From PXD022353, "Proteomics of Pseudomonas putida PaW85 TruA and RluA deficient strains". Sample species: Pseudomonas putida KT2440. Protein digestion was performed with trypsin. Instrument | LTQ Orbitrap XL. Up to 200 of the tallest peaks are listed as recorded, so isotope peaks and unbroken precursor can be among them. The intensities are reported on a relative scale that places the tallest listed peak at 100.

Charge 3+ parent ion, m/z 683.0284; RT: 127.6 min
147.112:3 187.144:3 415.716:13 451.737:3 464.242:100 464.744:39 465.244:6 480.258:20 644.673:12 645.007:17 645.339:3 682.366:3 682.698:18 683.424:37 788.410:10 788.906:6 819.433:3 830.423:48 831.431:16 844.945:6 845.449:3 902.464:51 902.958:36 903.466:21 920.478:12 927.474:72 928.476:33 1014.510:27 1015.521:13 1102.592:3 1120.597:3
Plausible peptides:
1) LTHQPLETLSPPEDIASAK - 0.90
PTMs: none
Chemical formula: C90H147N23O31
Monoisotopic mass: 2046.0633 Da
Matched intensity: 76%
Taxon: Pseudomonas putida
Neutral mass: 2046.063 Da
Residues whose order the peaks leave open: L1-Q4, P5-E7, P12-A18
Fragment ions:
y1	147.112
a2	187.144
y8(2+)	415.716
b8-18(2+)	451.737
y9(2+)	464.242
y9(2+) 13C	464.744
y9(2+) 13C2	465.244
b4	480.258
b7	819.433
y8	830.423
y8 13C	831.431
b8-18	902.464
b8-18 13C	903.466
b8	920.478
y9	927.474
y9 13C	928.476
y10	1014.510
y10 13C	1015.521
b10-18	1102.592
b10	1120.597